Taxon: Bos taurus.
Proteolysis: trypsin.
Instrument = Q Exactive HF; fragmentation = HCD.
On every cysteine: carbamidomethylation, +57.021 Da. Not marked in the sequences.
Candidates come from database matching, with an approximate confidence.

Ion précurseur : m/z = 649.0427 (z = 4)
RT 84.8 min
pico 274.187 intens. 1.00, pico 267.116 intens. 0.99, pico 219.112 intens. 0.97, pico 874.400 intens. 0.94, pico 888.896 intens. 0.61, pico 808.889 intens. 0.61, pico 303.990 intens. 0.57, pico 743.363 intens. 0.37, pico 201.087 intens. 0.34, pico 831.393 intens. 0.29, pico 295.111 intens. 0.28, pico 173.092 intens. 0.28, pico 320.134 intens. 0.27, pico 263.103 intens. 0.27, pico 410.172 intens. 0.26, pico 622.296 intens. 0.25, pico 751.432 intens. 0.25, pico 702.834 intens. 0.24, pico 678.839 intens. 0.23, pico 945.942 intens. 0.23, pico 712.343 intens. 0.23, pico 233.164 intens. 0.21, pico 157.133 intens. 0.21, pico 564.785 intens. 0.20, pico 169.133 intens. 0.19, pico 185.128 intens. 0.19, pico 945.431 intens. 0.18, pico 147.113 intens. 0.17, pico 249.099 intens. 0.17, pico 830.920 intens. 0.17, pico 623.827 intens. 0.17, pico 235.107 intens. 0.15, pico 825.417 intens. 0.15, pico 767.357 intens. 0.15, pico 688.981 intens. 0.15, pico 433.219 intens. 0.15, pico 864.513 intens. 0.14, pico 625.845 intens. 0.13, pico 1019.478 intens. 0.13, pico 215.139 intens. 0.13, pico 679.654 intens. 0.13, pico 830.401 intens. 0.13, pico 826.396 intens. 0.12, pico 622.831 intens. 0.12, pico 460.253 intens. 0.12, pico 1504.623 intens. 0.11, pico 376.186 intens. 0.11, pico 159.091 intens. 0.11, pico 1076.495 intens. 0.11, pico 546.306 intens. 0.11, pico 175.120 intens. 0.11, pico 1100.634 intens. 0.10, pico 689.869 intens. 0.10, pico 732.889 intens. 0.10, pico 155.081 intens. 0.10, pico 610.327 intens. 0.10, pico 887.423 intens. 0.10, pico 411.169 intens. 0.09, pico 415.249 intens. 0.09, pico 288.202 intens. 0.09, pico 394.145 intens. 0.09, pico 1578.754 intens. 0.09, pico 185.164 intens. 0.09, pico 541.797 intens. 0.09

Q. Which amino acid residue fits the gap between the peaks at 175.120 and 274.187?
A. Observed 99.067, residue mass 99.068, matched to valine (V).

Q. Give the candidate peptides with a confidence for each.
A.
  YMFDFLDEQADQHQIHDADVR, 99%

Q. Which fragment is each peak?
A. 175.12 = y(1) | 274.19 = y(2) | 460.25 = y(4) | 712.34 = y(6) | 825.42 = y(7) | 702.83 = y(12)^2 | 831.39 = y(14)^2 | 888.90 = y(15)^2 | 945.43 = y(16)^2 | 679.65 = y(17)^3 | 1076.50 = y(18)^2 | 295.11 = b(2) | 267.12 = a(2) | 376.19 = int. DFL | 394.15 = int. MFD | 410.17 = int. FDF